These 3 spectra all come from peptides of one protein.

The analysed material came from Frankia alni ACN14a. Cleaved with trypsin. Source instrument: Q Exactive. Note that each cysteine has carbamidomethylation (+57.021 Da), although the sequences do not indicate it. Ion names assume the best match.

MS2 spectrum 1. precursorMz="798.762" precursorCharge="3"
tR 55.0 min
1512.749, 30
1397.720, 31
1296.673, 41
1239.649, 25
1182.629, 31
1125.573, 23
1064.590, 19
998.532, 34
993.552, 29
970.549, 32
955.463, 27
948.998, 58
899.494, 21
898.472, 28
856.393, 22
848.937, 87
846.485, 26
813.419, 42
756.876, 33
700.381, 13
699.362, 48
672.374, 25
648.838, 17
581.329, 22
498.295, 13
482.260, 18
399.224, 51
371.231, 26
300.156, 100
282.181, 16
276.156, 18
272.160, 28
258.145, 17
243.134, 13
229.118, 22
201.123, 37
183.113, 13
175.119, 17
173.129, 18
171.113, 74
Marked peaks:
- b2, 171.11
- int. VT-28, 173.13
- int. VT-18, 183.11
- int. VT, 201.12
- int. EV, 229.12
- int. LE, 243.13
- y2-18, 258.15
- a3, 272.16
- y2, 276.16
- b3, 300.16
- y3-18, 371.23
- b4, 399.22
- b5, 498.30
- b6-18, 581.33
- y12^2, 648.84
- y5, 672.37
- y13^2, 699.36
- y14^2, 756.88
- y15^2, 813.42
- y16^2, 848.94
- y17^2, 898.47
- y18^2, 949.00
- y8, 970.55
- y19^2, 998.53
- y10, 1182.63
- y11, 1239.65
- y12, 1296.67
- y13, 1397.72
- y14, 1512.75
Peptide call: GLEVVTVALDTGGPDAARPWIEK
Confidence: 99%

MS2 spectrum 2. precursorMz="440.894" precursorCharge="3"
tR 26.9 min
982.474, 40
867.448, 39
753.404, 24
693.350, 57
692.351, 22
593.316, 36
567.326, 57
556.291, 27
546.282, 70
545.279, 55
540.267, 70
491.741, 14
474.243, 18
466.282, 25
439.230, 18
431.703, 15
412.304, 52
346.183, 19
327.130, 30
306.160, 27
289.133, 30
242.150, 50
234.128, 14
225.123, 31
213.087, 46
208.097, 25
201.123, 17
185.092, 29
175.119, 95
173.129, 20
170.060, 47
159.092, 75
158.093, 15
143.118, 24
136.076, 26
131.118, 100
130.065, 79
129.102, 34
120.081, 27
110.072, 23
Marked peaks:
- Imm-Y, 136.08
- y1-17, 158.09
- Imm-W, 159.09
- y1, 175.12
- b2-17, 225.12
- b2, 242.15
- int. PDN, 327.13
- y3, 466.28
- y7^2, 491.74
- y8^2, 540.27
- y4, 567.33
- y5, 753.40
- y6, 867.45
- y7, 982.47
Peptide call: LQPDNWTYKR
Confidence: 99%

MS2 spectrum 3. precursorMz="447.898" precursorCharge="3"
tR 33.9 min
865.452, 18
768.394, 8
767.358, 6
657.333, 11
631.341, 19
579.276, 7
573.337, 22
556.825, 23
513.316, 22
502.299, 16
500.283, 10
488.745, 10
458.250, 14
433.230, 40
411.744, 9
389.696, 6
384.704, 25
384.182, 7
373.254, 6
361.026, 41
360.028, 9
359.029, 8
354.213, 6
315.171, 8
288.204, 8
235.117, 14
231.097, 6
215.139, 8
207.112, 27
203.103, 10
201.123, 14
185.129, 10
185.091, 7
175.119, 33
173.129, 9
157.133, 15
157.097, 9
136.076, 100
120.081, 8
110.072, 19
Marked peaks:
- Imm-H, 110.07
- Imm-Y, 136.08
- int. AL-28, 157.13
- y1, 175.12
- int. AL, 185.13
- a2, 207.11
- int. PH, 235.12
- y6^2, 384.70
- y7^2, 433.23
- y8-18^2, 488.75
- y4, 502.30
- y5, 631.34
- y6, 768.39
- y7, 865.45
Peptide call: YALEPHEVLDR
Confidence: 99%

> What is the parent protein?
Thioredoxin domain-containing protein (FRAAL5492, Q0REI5).

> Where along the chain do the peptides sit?
GLEVVTVALDTGGPDAARPWIEK (131-153), YALEPHEVLDR (252-262), LQPDNWTYKR (302-311).

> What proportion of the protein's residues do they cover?
Out of 350 residues, 44; that is 13%.